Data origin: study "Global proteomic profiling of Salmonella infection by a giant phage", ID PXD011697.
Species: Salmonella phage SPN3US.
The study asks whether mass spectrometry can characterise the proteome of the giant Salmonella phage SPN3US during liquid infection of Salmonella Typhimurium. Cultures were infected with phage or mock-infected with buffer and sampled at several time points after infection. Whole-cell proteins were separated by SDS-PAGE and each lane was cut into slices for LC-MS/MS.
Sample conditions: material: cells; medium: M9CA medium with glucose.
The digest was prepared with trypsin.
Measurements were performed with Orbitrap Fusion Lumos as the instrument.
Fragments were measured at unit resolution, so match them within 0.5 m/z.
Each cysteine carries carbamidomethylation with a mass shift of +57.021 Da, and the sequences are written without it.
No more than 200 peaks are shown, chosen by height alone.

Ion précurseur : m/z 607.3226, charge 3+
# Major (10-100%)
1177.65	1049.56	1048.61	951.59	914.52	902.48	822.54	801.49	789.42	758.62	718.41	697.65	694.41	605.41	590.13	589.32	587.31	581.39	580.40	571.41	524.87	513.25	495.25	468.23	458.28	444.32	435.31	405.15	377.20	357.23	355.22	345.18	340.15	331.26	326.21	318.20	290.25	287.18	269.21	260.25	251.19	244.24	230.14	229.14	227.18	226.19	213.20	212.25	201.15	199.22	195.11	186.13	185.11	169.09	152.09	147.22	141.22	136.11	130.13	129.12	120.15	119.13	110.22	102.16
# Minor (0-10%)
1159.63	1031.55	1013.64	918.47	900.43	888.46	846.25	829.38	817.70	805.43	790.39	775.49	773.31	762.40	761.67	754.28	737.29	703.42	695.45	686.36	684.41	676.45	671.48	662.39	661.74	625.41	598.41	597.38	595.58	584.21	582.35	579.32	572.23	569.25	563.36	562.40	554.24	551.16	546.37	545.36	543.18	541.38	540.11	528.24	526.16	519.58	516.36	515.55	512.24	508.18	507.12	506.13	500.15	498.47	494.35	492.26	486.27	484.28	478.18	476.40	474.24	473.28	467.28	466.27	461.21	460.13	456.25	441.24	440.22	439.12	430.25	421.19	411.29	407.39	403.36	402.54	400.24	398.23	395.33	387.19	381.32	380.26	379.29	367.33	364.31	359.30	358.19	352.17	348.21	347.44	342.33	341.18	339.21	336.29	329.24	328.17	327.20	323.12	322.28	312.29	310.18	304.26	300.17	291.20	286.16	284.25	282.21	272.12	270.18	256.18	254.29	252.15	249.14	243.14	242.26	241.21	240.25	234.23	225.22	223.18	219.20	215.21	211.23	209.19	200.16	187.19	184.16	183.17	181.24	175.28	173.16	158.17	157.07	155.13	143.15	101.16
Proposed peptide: GQTQDIEPEQIHLAIK
Assignment confidence: secure
PTMs: none | Formula: C79H130N22O27 | Precursor mass error: -0.9 ppm | Matched intensity: 31% | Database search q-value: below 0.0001 | Order taken from the database: G1-Q2, D5-I6
What each peak is:
147.22: y(1) +K
260.25: y(2) +I
331.26: y(3) +A
444.32: y(4) +L
581.39: y(5) +H
694.41: y(6) +I
822.54: y(7) +Q
951.59: y(8) +E
1048.61: y(9) +P
524.87: y(9)²⁺
1177.65: y(10) +E
589.32: y(10)²⁺
703.42: y(12)²⁺ +DI
186.13: b(2) +GQ
287.18: b(3) +T
435.31: b(8)²⁺
129.12: y(1)-H2O
243.14: y(2)-NH3
580.40: y(10)-H2O²⁺
169.09: b(2)-NH3
513.25: b(5)-NH3
110.22: imm H
582.35: y(5) M+1
695.45: y(6) M+1
1049.56: y(9) M+1